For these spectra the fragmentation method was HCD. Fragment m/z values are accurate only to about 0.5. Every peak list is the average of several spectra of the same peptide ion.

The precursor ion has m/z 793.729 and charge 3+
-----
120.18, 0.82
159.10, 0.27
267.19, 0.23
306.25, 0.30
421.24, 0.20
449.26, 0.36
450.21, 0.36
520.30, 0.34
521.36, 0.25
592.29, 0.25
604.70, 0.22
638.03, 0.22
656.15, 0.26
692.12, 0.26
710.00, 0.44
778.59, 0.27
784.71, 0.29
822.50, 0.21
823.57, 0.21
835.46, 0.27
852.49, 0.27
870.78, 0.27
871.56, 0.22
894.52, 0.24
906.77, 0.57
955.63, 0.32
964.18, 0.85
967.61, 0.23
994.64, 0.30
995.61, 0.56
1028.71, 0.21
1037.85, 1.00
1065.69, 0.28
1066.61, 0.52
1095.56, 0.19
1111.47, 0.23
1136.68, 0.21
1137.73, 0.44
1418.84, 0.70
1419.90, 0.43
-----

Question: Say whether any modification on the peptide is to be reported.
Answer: No, there is none to report.

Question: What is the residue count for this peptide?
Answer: Residue count: 21.

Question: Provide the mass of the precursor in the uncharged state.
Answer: 2378.165 Da, which is the difference m/z − 1.00728 multiplied by 3.

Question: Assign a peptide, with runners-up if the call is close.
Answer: TGFFDAANHPLLQDTSRPTYK, very high

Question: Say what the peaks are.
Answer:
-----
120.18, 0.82 immonium F
159.10, 0.27 b2
267.19, 0.23 unassigned
306.25, 0.30 b3
421.24, 0.20 unassigned
449.26, 0.36 unassigned
450.21, 0.36 unassigned
520.30, 0.34 unassigned
521.36, 0.25 unassigned
592.29, 0.25 unassigned
604.70, 0.22 y10^2+ or y16^3+
638.03, 0.22 unassigned
656.15, 0.26 unassigned
692.12, 0.26 y18^3+
710.00, 0.44 y12^2+
778.59, 0.27 y13^2+
784.71, 0.29 unassigned
822.50, 0.21 unassigned
823.57, 0.21 unassigned
835.46, 0.27 y14^2+ or y7-NH3
852.49, 0.27 y7
870.78, 0.27 y15^2+
871.56, 0.22 unassigned
894.52, 0.24 unassigned
906.77, 0.57 y16^2+
955.63, 0.32 unassigned
964.18, 0.85 y17^2+
967.61, 0.23 y8
994.64, 0.30 unassigned
995.61, 0.56 unassigned
1028.71, 0.21 y18-H2O^2+
1037.85, 1.00 y18^2+
1065.69, 0.28 unassigned
1066.61, 0.52 unassigned
1095.56, 0.19 y9
1111.47, 0.23 y19^2+
1136.68, 0.21 unassigned
1137.73, 0.44 unassigned
1418.84, 0.70 y12
1419.90, 0.43 y12 M+1
-----

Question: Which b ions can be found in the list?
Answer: b2 and b3.

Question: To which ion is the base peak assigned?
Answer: m/z 1037.85 corresponds to y18^2+, i.e. the last 18 residues (FDAANHPLLQDTSRPTYK), charge 2+.